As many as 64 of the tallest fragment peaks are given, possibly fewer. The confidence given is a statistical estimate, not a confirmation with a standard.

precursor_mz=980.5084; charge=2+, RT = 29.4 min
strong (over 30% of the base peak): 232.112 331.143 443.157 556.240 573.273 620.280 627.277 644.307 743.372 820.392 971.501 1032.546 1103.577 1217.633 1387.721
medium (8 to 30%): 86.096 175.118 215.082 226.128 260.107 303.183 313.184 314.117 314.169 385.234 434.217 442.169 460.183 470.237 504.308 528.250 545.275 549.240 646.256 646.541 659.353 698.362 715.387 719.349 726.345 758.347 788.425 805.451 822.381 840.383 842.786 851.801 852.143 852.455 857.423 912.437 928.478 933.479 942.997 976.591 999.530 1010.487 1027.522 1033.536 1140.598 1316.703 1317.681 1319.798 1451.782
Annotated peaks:
y1+	175.12
y2+	303.18
y3+	434.22
y4+	549.24
y5+	620.28
y6+	719.35
y7+	820.39
y8+	933.48
y9+	1032.55
y10+	1103.58
y11+	1217.63
y12+	1316.70
y13+	1387.72
b2+	260.11
b3+	331.14
b4+	460.18
b5+	573.27
b6+	644.31
b7+	743.37
b8+	857.42
b10+	1027.52
b11+	1140.60
b3-NH3+	314.12
b4-H2O+	442.17
b4-NH3+	443.16
b5-NH3+	556.24
b6-NH3+	627.28
b7-NH3+	726.35
b8-NH3+	840.38
b10-NH3+	1010.49
a2+	232.11
a5+	545.28
a10+	999.53
precursor-H2O++	971.50
AEI internal	314.17
imm L/I	86.10
Assignment: QMAEIAVNAVLTVADMQR (0.99)
Modified residues: none; Elemental formula: C82H142N24O27S2; Monoisotopic mass: 1958.9918 Da; Explained intensity: 70%; Cleavages seen: 16 of 17; Measured neutral mass: 1959.002 Da; Residues whose order the peaks leave open: Q1-M2

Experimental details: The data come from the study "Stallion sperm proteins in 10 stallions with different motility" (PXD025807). Sample source (organism): Equus caballus. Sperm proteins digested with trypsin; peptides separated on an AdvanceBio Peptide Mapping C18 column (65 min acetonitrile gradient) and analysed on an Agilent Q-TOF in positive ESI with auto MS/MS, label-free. Sample details: material: spermatozoa; method: reversed-phase UHPLC, positive ESI, Q-TOF, auto MS/MS, label-free. Proteins were proteolysed with trypsin. The data were collected using CID fragmentation.